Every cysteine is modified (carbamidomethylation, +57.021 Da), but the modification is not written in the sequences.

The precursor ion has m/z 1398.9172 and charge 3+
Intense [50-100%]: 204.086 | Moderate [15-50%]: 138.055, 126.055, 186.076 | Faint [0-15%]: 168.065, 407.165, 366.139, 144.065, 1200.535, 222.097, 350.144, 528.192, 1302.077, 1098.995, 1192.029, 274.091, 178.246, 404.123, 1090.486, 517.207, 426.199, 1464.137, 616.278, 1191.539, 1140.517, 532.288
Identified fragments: 532.288: y(4), 404.123: b(3) +DQC, 517.207: b(4) +I, 616.278: b(5) +V, 138.055: HexNAc fragment oxonium, 144.065: HexNAc fragment oxonium, 168.065: HexNAc-2H2O oxonium, 186.076: HexNAc-H2O oxonium, 204.086: HexNAc oxonium, 366.139: HexHexNAc oxonium, 528.192: Hex2HexNAc oxonium, 1098.995: Y0^2, 1200.535: Y1^2, 1302.077: Y2^2, 1464.137: Y4^2
Leading candidate: DQCIVDDITYNVNDTFHK carrying about 1997 Da of N-glycan of unsettled composition, taking the precursor as the M+1 isotope peak
Estimated probability: 0.90
Neutral mass: 4193.730 Da

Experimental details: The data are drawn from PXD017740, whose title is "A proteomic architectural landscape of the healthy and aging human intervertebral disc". The sample comes from Homo sapiens. Recorded for this sample: material: intervertebral disc; extract: 4M guanidine hydrochloride extract, tryptic peptides; fraction: high pH reversed-phase fraction 2. Digestion of the proteins employed trypsin. Peptides were fragmented with HCD and the spectra were recorded on Orbitrap Fusion Lumos.